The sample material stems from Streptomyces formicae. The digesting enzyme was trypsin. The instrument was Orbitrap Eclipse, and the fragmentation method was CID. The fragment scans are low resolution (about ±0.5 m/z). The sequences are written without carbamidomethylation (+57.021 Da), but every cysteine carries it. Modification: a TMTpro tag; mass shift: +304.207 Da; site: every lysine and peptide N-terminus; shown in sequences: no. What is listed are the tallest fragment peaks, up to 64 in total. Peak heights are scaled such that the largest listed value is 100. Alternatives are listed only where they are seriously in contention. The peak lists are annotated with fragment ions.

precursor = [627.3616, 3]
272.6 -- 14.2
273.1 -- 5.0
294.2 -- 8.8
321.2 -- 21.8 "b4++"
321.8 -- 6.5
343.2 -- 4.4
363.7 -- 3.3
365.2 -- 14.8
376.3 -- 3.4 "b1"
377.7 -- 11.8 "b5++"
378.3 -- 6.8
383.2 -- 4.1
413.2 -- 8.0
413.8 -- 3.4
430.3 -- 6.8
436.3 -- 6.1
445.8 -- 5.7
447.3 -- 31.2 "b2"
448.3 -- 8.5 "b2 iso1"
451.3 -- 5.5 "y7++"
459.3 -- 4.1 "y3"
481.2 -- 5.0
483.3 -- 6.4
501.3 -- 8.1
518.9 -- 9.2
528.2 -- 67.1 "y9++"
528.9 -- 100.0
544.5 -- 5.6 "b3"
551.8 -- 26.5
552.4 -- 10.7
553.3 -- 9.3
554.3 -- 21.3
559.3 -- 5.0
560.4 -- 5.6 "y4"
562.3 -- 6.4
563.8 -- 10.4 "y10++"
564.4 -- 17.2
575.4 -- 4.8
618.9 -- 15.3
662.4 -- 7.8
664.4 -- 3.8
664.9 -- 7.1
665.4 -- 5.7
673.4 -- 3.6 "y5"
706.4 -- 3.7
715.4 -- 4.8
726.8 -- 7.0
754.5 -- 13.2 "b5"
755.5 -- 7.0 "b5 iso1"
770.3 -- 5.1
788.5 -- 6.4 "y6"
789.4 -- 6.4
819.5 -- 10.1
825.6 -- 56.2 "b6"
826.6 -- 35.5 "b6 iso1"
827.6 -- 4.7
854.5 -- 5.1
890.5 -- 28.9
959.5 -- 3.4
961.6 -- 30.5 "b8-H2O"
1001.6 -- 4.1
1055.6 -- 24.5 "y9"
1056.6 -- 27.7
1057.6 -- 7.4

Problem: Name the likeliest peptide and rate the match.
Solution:
#1 AAPPLAPGLDITHFR [99%]

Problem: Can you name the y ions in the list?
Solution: y3, y4, y5, y6, y7, y9 and y10.

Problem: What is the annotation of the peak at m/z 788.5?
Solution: The ion y6 accounts for m/z 788.5: the last 6 residues (DITHFR), charge 1+.